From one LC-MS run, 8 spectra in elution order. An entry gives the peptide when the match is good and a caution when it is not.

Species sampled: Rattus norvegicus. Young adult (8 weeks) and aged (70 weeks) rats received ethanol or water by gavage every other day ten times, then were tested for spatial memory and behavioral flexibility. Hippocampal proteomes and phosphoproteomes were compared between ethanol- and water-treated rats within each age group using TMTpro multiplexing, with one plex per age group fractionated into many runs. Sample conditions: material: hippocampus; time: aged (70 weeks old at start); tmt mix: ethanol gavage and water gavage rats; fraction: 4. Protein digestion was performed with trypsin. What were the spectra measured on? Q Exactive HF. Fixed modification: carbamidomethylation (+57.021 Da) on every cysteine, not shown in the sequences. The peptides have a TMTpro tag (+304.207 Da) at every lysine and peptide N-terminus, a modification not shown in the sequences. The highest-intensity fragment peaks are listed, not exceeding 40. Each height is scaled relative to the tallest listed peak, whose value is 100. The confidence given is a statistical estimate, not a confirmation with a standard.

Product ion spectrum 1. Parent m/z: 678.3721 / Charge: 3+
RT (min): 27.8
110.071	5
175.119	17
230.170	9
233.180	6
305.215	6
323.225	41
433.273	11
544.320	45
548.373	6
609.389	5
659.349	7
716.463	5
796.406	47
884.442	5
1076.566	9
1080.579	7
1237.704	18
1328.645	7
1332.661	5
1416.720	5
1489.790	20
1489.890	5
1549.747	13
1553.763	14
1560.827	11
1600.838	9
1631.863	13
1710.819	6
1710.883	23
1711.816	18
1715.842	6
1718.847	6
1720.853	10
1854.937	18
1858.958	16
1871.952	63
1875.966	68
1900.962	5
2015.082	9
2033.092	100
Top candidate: unassigned

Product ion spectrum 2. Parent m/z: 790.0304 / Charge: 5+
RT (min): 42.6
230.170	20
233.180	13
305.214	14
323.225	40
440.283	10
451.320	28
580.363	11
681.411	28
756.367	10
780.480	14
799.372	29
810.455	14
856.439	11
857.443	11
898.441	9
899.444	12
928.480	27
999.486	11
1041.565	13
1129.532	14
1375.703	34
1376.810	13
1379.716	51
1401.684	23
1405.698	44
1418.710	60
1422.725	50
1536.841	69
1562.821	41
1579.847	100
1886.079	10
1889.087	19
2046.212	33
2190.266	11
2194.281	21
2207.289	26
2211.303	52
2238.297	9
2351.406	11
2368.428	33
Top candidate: unidentified

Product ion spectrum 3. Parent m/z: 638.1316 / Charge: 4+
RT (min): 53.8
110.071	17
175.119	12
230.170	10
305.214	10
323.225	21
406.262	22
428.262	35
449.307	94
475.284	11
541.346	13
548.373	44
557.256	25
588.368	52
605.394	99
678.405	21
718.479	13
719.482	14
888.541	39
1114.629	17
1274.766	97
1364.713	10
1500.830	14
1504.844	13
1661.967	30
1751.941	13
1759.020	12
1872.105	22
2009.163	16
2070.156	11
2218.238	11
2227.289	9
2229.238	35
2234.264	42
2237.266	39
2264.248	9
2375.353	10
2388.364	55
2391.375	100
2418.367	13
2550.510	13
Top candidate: none found

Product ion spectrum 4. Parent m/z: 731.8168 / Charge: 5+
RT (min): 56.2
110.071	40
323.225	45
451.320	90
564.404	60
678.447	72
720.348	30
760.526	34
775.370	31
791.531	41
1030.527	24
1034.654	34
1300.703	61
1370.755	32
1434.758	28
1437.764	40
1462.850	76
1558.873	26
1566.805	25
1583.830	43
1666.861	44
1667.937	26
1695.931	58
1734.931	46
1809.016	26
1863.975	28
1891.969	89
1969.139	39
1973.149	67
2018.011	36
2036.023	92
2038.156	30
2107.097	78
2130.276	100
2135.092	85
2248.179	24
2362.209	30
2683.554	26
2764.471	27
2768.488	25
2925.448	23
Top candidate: unknown

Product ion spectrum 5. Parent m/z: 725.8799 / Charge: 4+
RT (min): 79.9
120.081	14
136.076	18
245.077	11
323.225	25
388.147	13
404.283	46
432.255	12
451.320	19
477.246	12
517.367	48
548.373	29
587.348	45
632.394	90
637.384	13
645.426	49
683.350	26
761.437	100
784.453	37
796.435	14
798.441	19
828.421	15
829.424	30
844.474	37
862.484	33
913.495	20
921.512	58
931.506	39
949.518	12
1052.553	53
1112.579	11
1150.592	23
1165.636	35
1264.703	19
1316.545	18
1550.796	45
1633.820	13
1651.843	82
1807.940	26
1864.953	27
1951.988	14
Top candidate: EAPGPEPAEVAAGNGVNGEGRGEK, speculative; or ASTALSNEQQARRDCQEQAK selected as M+1, speculative
More than one peptide fits the precursor and some of the fragments.
Explained peaks, assuming the first:
  451.320 y1
  637.384 y3
  1112.579 y20-18^2+
  1150.592 y8
  1633.820 b15-18
  1651.843 b15
  1864.953 b17

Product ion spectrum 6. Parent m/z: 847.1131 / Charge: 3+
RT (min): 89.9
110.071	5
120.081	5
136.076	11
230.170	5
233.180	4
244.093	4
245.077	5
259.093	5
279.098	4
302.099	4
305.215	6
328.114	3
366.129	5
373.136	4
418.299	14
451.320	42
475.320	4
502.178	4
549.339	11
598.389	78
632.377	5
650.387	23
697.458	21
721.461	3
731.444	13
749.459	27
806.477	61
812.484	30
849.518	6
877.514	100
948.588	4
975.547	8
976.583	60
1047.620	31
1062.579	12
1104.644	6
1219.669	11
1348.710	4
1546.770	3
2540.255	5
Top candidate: unassigned

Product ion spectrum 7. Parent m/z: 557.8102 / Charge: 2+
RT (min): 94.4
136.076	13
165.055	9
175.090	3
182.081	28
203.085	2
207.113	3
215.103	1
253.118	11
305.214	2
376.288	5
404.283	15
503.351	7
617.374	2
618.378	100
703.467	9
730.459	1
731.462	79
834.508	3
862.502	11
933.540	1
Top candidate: none found

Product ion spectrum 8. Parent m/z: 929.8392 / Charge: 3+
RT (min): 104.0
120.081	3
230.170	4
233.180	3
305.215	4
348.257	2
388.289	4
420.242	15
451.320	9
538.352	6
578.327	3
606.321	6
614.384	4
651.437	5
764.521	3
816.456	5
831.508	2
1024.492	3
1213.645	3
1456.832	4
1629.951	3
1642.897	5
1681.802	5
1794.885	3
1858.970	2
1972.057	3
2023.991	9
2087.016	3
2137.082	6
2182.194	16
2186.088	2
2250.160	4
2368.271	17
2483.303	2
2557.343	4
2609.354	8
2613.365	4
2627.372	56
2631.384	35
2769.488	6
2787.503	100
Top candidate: none found